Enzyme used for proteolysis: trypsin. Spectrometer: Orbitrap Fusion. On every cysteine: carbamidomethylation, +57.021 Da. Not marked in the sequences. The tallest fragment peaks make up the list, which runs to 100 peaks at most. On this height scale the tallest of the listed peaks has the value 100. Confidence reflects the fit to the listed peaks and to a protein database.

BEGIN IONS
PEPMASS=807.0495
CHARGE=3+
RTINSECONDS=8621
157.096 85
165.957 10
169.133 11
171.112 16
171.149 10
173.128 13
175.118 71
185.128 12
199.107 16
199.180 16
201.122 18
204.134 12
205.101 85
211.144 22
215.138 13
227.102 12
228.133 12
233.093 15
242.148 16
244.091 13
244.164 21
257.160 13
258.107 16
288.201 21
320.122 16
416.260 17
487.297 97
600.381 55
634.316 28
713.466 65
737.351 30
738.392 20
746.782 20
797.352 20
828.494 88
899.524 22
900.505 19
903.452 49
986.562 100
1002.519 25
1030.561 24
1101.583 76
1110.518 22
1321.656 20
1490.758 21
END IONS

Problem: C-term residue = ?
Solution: R, that is, arginine.

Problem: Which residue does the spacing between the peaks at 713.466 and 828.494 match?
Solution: The spacing comes out at 115.028. That corresponds to aspartate (D), residue mass 115.027.

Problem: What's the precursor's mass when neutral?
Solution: 2418.127 Da = 3 × (m/z − 1.00728).

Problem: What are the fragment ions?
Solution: 175.118 = y1, 288.201 = y2, 416.260 = y3, 487.297 = y4, 600.381 = y5, 713.466 = y6, 828.494 = y7, 899.524 = y8, 986.562 = y9, 1101.583 = y10, 1321.656 = y12, 903.452 = y17++, 233.093 = b2, 205.101 = a2, 185.128 = internal IA, 242.148 = internal QL

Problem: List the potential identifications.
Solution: TMPM[+15.9949]HIADNAGYDSADLIAQLR (95%)